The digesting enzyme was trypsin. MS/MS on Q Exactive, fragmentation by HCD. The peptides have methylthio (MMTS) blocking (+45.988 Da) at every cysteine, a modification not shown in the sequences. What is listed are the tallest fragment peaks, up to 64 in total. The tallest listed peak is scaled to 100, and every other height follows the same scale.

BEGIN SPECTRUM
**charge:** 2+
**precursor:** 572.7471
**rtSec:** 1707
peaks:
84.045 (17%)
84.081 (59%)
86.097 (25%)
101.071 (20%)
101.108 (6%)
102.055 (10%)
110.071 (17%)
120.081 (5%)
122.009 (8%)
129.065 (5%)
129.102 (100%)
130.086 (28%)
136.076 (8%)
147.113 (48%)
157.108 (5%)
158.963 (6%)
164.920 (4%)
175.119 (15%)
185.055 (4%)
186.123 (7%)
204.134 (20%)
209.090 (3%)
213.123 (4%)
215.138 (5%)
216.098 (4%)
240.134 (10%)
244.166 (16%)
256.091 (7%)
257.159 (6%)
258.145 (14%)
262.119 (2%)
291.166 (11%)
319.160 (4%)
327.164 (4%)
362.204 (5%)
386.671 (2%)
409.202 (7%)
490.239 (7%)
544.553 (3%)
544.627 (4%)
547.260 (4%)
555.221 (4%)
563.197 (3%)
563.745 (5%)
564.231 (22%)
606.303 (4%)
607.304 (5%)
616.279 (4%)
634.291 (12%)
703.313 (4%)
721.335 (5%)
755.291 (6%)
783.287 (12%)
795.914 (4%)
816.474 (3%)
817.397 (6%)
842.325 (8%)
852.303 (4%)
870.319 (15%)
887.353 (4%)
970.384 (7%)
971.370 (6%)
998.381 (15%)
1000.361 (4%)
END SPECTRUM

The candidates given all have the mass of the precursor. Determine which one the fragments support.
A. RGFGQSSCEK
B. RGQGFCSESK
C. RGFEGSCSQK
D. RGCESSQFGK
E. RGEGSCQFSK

C

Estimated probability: 99%
Annotation: [(84.045, "Imm-E-H2O"), (84.081, "Imm-K-NH3"), (101.071, "Imm-Q"), (101.108, "Imm-K"), (102.055, "Imm-E"), (120.081, "Imm-F"), (129.102, "y1-H2O"), (130.086, "y1-NH3"), (147.113, "y1"), (257.159, "y2-H2O"), (258.145, "y2-NH3"), (362.204, "y3"), (490.239, "b4"), (547.260, "b5"), (563.745, "prec-H2O(2+)"), (564.231, "prec-NH3(2+)"), (616.279, "b6-H2O"), (634.291, "b6"), (755.291, "a7"), (783.287, "b7"), (842.325, "a8"), (852.303, "b8-H2O"), (870.319, "b8"), (970.384, "a9"), (998.381, "b9")]